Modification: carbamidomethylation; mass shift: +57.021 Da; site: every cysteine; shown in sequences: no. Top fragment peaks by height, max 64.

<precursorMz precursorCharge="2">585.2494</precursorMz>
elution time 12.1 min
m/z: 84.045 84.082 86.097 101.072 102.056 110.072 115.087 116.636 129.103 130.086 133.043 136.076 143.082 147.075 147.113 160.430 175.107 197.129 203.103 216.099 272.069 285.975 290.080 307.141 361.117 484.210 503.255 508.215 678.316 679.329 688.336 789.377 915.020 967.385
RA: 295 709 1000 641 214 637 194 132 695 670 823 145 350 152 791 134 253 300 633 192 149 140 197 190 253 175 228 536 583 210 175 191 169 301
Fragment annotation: 84.045 = imm(E-H2O) | 84.082 = imm(K-NH3) | 102.056 = imm(E) | 129.103 = y1-H2O | 130.086 = y1-NH3 | 133.043 = imm(C(cam)) | 147.113 = y1 | 175.107 = a2 | 203.103 = b2 | 307.141 = y2 | 361.117 = internal CEA | 484.210 = y8++ | 508.215 = y4 | 678.316 = y6 | 967.385 = y8
First choice: TTCEAVSNCK, 0.99
Mods: only the fixed ones
Calculated mass: 1168.4853 Da
Backbone bonds with an ion: 5 of 9
Precursor neutral mass: 1168.484 Da

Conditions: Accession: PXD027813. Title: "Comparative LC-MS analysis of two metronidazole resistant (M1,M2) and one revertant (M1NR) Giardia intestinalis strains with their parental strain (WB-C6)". The sample analysed here came from Giardia lamblia ATCC 50803. Trophozoites grown to 80% confluence in TYI-S-33, PBS-washed pellets lysed in octyl glucopyranoside/6 M urea, reduced, alkylated, on-filter trypsin digest; label-free 150 min C18 reversed-phase gradient on Q Exactive Plus Orbitrap. The sample: material: trophozoite cells; medium: TYI-S-33; strain: WB-C6; genotype: parental, metronidazole sensitive. Proteolysis was carried out with trypsin. Recorded with HCD fragmentation (instrument: Q Exactive Plus).